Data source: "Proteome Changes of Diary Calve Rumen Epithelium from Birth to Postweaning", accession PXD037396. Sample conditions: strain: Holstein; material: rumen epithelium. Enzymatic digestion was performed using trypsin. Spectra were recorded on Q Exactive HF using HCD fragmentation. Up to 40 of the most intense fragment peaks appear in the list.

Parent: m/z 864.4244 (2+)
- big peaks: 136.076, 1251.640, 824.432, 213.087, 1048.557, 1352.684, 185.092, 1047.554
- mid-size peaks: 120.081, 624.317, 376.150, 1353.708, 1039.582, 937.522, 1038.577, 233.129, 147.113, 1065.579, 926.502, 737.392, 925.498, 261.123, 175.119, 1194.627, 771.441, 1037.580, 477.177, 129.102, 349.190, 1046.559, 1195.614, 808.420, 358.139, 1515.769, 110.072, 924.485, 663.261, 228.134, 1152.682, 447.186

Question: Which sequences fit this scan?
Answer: DPYTGEQISLFQAMK - very strong, 99%

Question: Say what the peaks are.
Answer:
- 147.113: y1 +K
- 349.190: y3 +AM
- 624.317: y5 +FQ
- 737.392: y6 +L
- 824.432: y7 +S
- 937.522: y8 +I
- 1065.579: y9 +Q
- 1194.627: y10 +E
- 1251.640: y11 +G
- 1352.684: y12 +T
- 1515.769: y13 +Y
- 213.087: b2 +DP
- 376.150: b3 +Y
- 663.261: b6 +TGE
- 129.102: y1-H2O
- 261.123: y2-NH3
- 1047.554: y9-H2O
- 1048.557: y9-NH3
- 358.139: b3-H2O
- 185.092: a2
- 120.081: F immonium
- 136.076: Y immonium

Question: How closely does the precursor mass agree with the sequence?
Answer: We calculate m/z 864.4191, so the error is +6.1 ppm.

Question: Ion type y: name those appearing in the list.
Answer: y1, y3, y5, y6, y7, y8, y9, y10, y11, y12 and y13.

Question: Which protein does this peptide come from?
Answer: Plectin (PLEC, A0A3Q1MRS3), residues 2944 to 2958 (other genes whose proteins hold it: 1).